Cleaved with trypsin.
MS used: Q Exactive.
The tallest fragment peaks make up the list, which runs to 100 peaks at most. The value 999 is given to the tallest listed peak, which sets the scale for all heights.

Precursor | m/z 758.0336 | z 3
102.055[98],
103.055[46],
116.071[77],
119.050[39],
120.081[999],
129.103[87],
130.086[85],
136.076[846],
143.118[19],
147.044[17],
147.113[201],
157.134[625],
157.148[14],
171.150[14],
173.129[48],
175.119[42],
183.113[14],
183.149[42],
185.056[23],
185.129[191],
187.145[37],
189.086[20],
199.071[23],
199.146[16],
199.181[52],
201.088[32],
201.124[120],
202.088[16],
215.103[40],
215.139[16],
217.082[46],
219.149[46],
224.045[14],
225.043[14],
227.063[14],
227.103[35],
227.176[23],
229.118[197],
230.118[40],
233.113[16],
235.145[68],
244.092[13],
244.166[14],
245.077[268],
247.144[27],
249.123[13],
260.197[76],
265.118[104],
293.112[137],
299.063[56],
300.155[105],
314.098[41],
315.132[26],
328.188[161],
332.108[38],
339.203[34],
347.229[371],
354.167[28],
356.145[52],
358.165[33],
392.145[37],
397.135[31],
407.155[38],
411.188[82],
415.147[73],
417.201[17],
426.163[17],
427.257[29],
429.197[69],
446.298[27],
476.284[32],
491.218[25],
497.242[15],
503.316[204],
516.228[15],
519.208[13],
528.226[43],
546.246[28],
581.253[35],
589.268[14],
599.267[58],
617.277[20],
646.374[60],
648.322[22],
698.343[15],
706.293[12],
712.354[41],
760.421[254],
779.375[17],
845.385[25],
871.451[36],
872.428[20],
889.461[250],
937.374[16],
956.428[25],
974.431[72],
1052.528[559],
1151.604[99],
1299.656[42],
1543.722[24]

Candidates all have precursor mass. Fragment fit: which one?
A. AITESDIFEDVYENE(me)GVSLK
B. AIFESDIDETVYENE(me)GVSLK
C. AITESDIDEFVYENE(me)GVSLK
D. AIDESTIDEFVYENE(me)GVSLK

Option: D; peptide: AIDESTIDEFVYENE(me)GVSLK.

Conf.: 90%
Matched peaks: 102.06 (Imm-E) | 120.08 (Imm-F) | 129.10 (y1-H2O) | 130.09 (y1-NH3) | 136.08 (Imm-Y) | 147.11 (y1) | 157.13 (a2) | 173.13 (int(SL-CO)) | 183.11 (int(SL-H2O)) | 185.13 (b2) | 189.09 (int(ST)) | 199.07 (int(ES-H2O)) | 201.09 (int(E(me)G)) | 201.12 (int(SL)) | 215.14 (y4-NH3++) | 217.08 (int(ES)) | 219.15 (int(FV-CO)) | 229.12 (int(ID)) | 244.09 (int(EN)) | 245.08 (int(DE)) | 247.14 (int(FV)) | 260.20 (y2) | 265.12 (int(YE-CO)) | 293.11 (int(YE)) | 300.16 (b3) | 314.10 (int(DES-H2O)) | 315.13 (int(NE(me)G)) | 332.11 (int(DES)) | 347.23 (y3) | 392.15 (int(DEF)) | 407.16 (int(YEN)) | 411.19 (b4-H2O) | 417.20 (int(STID)) | 429.20 (b4) | 446.30 (y4) | 503.32 (y5) | 516.23 (b5) | 599.27 (b6-H2O) | 617.28 (b6) | 646.37 (y6) | 712.35 (b7-H2O) | 760.42 (y7) | 845.39 (b8) | 871.45 (y8-H2O) | 872.43 (y8-NH3) | 889.46 (y8) | 956.43 (b9-H2O) | 974.43 (b9) | 1052.53 (y9) | 1151.60 (y10)